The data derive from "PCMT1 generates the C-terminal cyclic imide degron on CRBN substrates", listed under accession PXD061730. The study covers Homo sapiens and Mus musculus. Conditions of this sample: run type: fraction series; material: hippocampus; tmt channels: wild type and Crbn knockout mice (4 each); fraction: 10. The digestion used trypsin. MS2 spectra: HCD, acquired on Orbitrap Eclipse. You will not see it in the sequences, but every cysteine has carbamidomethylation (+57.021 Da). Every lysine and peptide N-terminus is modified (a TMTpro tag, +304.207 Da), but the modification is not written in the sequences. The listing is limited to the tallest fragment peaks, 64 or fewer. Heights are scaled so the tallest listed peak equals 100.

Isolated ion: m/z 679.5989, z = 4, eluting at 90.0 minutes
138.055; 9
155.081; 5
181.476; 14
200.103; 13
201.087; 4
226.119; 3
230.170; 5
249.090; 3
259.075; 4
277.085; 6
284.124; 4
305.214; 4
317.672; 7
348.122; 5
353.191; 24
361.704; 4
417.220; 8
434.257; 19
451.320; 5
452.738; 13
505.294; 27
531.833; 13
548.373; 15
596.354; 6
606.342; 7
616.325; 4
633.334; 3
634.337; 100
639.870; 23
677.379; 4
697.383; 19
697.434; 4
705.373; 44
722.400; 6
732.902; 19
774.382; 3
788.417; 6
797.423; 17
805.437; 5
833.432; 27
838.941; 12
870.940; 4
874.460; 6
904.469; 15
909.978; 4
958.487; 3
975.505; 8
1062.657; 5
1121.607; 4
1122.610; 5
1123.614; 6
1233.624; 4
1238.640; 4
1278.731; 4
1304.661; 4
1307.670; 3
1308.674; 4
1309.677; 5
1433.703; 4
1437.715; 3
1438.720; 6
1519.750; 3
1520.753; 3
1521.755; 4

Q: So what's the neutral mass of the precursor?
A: Applying (m/z − 1.00728) × 4 yields 2714.366 Da.

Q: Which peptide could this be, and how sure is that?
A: EAEAQAAM[Oxidation]EAN[Deamidated]SEGSLTRPK [99%]

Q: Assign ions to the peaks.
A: 634.337 (b3) | 705.373 (b4) | 833.432 (b5) | 505.294 (b2) | 639.870 (y9^2) | 697.383 (y10^2) | 732.902 (y11^2) | 434.257 (b1) | 797.423 (y12^2) | 548.373 (y2) | 904.469 (b6) | 200.103 (internal-AQ) | 531.833 (y7^2) | 838.941 (y13-CH4SO^2) | 975.505 (b7) | 606.342 (a3) | 788.417 (y12-H2O^2) | 277.085 (internal-M[Oxidation]E) | 596.354 (y8^2) | 348.122 (internal-AM[Oxidation]E) | 1062.657 (y7) | 451.320 (y1) | 805.437 (a5) | 305.214 (intact tag) | 677.379 (a4) | 870.940 (y13^2) | 259.075 (internal-M[Oxidation]E-H2O) | 201.087 (internal-AE) | 1278.731 (y9) | 616.325 (b3-H2O) | 958.487 (b7-NH3) | 249.090 (internal-M[Oxidation]E-CO)

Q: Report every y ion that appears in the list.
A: y1, y2, y7, y8, y9, y10, y11, y12 and y13.

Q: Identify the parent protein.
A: Complexin-1 (CPLX1, O14810, Homo sapiens), residues 79 to 98; it is shared, with other genes numbering 1.